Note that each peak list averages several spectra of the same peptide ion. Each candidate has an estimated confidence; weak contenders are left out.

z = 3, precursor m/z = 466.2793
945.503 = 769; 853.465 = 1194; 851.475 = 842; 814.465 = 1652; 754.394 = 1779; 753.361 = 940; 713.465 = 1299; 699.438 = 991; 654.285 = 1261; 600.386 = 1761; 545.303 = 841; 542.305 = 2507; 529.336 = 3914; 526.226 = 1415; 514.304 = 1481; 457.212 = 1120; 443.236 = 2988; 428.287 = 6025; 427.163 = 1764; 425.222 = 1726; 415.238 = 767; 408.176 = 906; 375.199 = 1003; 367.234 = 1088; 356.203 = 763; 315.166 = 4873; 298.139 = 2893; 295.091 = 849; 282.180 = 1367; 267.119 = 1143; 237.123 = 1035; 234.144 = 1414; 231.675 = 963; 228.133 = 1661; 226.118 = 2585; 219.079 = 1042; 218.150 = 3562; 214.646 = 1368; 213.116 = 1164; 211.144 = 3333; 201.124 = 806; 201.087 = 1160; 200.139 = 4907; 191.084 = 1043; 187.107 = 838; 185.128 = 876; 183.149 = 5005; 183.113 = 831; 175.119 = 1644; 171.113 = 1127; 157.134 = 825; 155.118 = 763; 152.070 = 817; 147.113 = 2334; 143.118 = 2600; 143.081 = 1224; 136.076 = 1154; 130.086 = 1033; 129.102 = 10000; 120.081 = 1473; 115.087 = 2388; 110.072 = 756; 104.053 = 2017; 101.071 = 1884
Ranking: {"IKPIMDGLTPIAK": 0.99}
Mods: none
Formula: C64H113N15O17S
Monoisotopic mass: 1395.8160 Da
Explained intensity: 36%
Residues the ladder does not order: I1-I4, G7-L8, P10-I11
Assigned peaks:
129.102 y1-H2O+
428.287 y4+
200.139 y2-H2O+
529.336 y5+
218.150 y2+
147.113 y1+
104.053 immonium M
814.465 y8+
214.646 y4++
282.180 int(PIA)
457.212 int(PIMD)
130.086 y1-NH3+
699.438 y7+
851.475 b8-NH3+
201.124 y2-NH3+
945.503 y9+

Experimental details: The sample was taken from Escherichia coli. The fragmentation method was HCD.